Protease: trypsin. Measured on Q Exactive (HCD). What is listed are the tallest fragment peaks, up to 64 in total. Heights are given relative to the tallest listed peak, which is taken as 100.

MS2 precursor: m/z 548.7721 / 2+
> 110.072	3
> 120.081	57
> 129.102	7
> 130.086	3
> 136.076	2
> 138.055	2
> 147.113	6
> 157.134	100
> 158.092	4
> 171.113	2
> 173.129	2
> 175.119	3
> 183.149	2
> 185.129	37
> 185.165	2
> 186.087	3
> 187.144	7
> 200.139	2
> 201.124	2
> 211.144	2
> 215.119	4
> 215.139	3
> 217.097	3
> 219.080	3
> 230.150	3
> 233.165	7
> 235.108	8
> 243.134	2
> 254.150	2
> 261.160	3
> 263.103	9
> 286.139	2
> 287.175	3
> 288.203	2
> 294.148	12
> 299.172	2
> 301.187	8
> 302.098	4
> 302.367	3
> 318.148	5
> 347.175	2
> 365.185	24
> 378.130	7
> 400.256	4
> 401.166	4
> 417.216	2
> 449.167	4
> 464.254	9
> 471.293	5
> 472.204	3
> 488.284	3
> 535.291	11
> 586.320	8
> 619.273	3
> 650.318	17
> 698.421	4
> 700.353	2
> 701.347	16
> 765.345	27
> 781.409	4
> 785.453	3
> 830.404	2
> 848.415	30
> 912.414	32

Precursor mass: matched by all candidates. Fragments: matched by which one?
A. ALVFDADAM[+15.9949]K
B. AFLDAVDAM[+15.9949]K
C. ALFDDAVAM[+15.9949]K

Choice C (ALFDDAVAM[+15.9949]K). b and y ion matches: 5 for A, 5 for B and 9 for C.

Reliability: 0.99
Matched peaks: immonium F 120.081; y(1)-H2O 129.102; y(1)-NH3 130.086; y(1) 147.113; a(2) 157.134; int. AV 171.113; b(2) 185.129; int. AM[+15.9949] 219.080; y(2)-CH4SO 230.150; int. LF-CO 233.165; int. FD-CO 235.108; int. LF 261.160; int. FD 263.103; int. DAV 286.139; y(2) 294.148; y(3)-CH4SO 301.187; int. DDA 302.098; int. VAM[+15.9949] 318.148; y(3)-H2O 347.175; y(3) 365.185; int. FDD 378.130; y(4)-CH4SO 400.256; int. DDAV 401.166; int. FDDA 449.167; y(4) 464.254; y(5)-CH4SO 471.293; y(5) 535.291; y(6)-CH4SO 586.320; y(6) 650.318; y(7)-CH4SO 701.347; y(7) 765.345; y(8)-CH4SO 848.415; y(8) 912.414